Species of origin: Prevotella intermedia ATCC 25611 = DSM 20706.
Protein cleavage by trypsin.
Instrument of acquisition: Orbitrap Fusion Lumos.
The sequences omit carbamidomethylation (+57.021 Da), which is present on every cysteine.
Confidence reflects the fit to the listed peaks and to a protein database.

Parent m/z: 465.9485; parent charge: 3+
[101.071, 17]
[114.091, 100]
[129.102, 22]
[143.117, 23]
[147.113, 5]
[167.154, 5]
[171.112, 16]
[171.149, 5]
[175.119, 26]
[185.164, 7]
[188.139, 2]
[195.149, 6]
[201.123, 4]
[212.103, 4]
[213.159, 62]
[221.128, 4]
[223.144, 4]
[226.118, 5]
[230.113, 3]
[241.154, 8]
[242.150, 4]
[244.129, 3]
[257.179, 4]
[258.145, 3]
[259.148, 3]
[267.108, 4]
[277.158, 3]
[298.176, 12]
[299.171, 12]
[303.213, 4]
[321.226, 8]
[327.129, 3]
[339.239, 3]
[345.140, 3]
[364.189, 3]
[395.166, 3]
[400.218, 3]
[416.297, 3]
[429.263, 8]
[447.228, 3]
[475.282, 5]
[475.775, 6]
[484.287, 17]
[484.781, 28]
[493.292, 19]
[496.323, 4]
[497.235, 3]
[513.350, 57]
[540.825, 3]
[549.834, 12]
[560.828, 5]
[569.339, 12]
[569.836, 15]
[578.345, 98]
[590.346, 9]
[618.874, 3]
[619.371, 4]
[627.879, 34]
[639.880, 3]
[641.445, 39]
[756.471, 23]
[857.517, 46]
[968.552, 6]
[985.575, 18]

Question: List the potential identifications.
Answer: [+42.0106]-VVGLQTDKPLKR (confidence 0.85)

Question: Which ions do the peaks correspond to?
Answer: 101.07 is imm. Q, 114.09 is a1, 143.12 is int(GL-CO), 171.11 is int(GL), 175.12 is y1, 212.10 is int(QT-H2O), 213.16 is a2, 223.14 is b2-H2O, 230.11 is int(QT), 241.15 is b2, 242.15 is int(LQ), 244.13 is int(DK), 257.18 is y4²⁺, 298.18 is b3, 299.17 is int(GLQ), 303.21 is y2, 321.23 is y5²⁺, 327.13 is int(QTD-H2O), 339.24 is int(KPL), 345.14 is int(QTD), 400.22 is int(GLQT), 416.30 is y3, 429.26 is y7²⁺, 484.29 is y8-H2O²⁺, 484.78 is y8-NH3²⁺, 493.29 is y8²⁺, 496.32 is y4-NH3, 513.35 is y4, 540.83 is y9-H2O²⁺, 549.83 is y9²⁺, 569.34 is y10-H2O²⁺, 569.84 is y10-NH3²⁺, 578.35 is y10²⁺, 618.87 is y11-H2O²⁺, 619.37 is y11-NH3²⁺, 627.88 is y11²⁺, 641.45 is y5, 756.47 is y6, 857.52 is y7, 968.55 is y8-NH3, 985.58 is y8